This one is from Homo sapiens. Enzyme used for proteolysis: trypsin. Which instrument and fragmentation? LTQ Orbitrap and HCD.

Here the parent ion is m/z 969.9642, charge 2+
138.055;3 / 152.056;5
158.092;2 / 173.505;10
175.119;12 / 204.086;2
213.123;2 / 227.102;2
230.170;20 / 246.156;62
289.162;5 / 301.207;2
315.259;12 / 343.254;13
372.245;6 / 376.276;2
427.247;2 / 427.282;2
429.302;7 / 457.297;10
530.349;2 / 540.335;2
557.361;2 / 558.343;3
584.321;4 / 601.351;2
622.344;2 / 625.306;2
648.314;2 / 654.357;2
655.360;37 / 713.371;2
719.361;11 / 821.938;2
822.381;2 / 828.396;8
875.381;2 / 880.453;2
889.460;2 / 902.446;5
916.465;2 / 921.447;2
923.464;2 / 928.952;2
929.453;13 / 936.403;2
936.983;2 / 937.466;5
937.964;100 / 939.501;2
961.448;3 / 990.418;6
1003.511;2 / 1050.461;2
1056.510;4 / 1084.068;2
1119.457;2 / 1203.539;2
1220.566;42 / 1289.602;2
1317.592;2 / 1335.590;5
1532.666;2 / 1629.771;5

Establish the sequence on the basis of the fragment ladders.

The 2+ precursor ion, m/z 969.9642, has neutral mass 1937.914 Da.

y fragments, read from the C-terminus, starting with one water and one proton (19.018):
y1 175.119: +156.101 = R
y2 246.156: +71.037 = A
y? 648.314: +402.158 = an open gap
y? 822.381: +174.067 = a gap consistent with S + S
y? 1050.461: +228.080 = tentatively M + P, or N + N, order unknown
y? 1220.566: +170.105 = tentatively A + V, or G + L/I, order unknown
y? 1335.590: +115.024 = a gap consistent with D
The last y ion falls 603.33 short of MH+, which corresponds to an open gap

b ladder as read from the N-terminus, with a proton (1.007) as the base:
b1 343.254: +342.247 = L/I with the terminal +229.16
b2 457.297: +114.043 = N
b4 719.361: +262.064 = tentatively D + M(+15.99), or M + M, order unknown
b6 889.460: +170.099 = tentatively A + V, or G + L/I, order unknown
b7 1003.511: +114.051 = N

The complement of y 1335.590 lies 147.04 from b 457.297: M(+15.99)
The complement of y 822.381 lies 114.04 from b 1003.511: N

What the steps support is (tmt)-LNM(ox)[115.024 Da][170.099 Da]NN[174.067 Da][402.158 Da]AR; they leave the rest open. Each L may be isoleucine.

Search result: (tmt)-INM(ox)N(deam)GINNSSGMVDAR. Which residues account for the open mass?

Gap 115.024 -> N(deam) (115.027)
Gap 170.099 -> GI (170.106)
Gap 174.067 -> SS (174.064)
Gap 402.158 -> GMVD (402.157)
The peptide's calculated mass is 1937.914 Da.

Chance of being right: 99%
Fragment annotation: [(937.964, "p-CH4SO(2+)"), (246.156, "y2"), (1220.566, "y12"), (655.360, "b4-CH4SO"), (230.170, "whole tag"), (343.254, "b1"), (175.119, "y1"), (315.259, "a1"), (719.361, "b4"), (457.297, "b2"), (429.302, "a2"), (1335.590, "y13"), (1629.771, "b14-CH4SO"), (961.448, "p-NH3(2+)"), (1203.539, "y12-NH3"), (1532.666, "y15-CH4SO"), (158.092, "y1-NH3"), (1050.461, "y10"), (648.314, "y6"), (1003.511, "b7"), (1317.592, "y13-H2O"), (822.381, "y8"), (540.335, "b3-CH4SO"), (889.460, "b6")]